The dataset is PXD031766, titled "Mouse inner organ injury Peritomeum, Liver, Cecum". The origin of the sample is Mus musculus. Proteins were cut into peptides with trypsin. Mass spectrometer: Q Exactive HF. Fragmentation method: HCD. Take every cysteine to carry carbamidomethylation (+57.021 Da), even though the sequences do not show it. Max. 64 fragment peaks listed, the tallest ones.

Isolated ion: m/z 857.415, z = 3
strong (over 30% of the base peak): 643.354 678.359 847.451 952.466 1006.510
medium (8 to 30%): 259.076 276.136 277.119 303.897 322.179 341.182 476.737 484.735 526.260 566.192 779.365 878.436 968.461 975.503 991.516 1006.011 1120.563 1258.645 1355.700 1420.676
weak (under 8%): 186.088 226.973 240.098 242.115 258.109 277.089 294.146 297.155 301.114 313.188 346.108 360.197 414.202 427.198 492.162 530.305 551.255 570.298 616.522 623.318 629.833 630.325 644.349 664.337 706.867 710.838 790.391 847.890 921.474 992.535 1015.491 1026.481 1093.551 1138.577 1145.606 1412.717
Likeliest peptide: GQP[+15.9949]GAVGP[+15.9949]QGYNGPP[+15.9949]GLQGFP[+15.9949]GLQGR (prob. 35%)
Ions assigned: 360.197 -> y3 | 530.305 -> y5 | 643.354 -> y6 | 322.179 -> y6++ | 847.451 -> y8 | 975.503 -> y9 | 1145.606 -> y11 | 1258.645 -> y12 | 629.833 -> y12++ | 1355.700 -> y13 | 678.359 -> y13++ | 1412.717 -> y14 | 706.867 -> y14++ | 186.088 -> b2 | 427.198 -> b5 | 526.260 -> b6 | 1026.481 -> b11-H2O | 242.115 -> internal-P[+15.9949]GA | 341.182 -> internal-P[+15.9949]GAV